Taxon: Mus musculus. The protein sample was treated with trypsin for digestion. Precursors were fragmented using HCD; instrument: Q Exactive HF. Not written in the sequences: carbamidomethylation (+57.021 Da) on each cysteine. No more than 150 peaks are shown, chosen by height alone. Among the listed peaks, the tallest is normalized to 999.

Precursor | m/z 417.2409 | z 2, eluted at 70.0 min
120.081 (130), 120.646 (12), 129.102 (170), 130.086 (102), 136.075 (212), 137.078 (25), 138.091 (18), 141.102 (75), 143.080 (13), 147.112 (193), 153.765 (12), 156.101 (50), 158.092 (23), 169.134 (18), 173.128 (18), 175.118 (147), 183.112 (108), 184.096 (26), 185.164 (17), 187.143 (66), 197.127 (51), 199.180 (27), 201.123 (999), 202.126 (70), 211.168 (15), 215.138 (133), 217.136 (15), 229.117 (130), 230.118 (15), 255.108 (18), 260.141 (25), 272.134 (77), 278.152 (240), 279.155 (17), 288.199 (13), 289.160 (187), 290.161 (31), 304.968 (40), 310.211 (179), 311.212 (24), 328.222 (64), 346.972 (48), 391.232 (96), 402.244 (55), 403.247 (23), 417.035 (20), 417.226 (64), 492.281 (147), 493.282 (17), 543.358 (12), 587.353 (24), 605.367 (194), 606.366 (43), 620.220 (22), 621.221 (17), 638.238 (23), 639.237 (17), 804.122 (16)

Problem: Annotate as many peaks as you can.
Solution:
* 147.112 = y1
* 278.152 = y2
* 391.232 = y3
* 492.281 = y4
* 605.367 = y5
* 229.117 = b2
* 129.102 = y1-18
* 130.086 = y1-17
* 260.141 = y2-18
* 587.353 = y5-18
* 201.123 = a2
* 187.143 = internal LT-28
* 197.127 = internal LT-18
* 215.138 = internal LT
* 310.211 = internal LLT-18
* 328.222 = internal LLT
* 202.126 = a2+i
* 230.118 = b2+i
* 279.155 = y2+i
* 311.212 = internal LLT-18+i
* 493.282 = y4+i
* 606.366 = y5+i

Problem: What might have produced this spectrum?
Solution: {"DLLTLMK": 0.98}

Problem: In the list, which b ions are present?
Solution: b2.

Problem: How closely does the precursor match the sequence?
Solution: Using the theoretical m/z of 417.2437, one obtains an error of -6.7 ppm.

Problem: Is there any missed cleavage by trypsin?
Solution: No missed cleavages.

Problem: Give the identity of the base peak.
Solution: Identity of m/z 201.123: a2 - the first 2 residues (DL), charge 1+, minus CO.